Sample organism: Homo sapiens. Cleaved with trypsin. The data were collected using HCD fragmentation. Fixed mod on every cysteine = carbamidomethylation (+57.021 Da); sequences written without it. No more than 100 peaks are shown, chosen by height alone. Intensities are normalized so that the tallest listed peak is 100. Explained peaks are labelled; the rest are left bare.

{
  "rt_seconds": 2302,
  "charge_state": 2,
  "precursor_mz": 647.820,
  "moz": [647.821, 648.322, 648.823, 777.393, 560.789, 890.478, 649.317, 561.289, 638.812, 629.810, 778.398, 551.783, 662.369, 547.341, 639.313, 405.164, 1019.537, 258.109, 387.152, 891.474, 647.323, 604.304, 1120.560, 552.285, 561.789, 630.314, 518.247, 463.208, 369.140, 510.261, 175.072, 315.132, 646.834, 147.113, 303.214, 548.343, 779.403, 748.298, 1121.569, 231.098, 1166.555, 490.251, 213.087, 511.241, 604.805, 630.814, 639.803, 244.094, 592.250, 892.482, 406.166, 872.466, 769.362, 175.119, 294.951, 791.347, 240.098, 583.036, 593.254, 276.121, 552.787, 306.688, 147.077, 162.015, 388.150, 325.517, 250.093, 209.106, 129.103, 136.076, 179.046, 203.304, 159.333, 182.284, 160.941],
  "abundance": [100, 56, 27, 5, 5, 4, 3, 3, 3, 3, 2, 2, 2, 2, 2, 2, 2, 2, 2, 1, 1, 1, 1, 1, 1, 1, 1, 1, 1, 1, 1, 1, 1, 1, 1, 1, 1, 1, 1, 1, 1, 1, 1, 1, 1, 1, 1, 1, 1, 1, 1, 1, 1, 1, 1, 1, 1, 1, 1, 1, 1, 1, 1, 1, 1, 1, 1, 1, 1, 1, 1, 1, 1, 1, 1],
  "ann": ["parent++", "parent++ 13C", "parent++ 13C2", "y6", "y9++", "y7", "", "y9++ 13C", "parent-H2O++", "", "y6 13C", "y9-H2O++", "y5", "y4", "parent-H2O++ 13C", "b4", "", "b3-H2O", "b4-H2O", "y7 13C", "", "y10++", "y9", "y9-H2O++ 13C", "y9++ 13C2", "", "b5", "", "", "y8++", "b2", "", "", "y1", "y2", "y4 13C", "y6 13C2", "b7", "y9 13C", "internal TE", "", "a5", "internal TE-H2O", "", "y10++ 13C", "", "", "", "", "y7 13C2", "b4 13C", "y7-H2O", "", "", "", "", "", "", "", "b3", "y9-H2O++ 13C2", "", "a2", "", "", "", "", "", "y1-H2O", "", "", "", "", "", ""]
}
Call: SSTEIDDMLRK
Est. probability: 0.99
Elemental formula: C52H91N15O21S
Calculated monoisotopic mass: 1293.6235 Da
Observed mass: 1293.625 Da
Order not shown by the fragments: M8-L9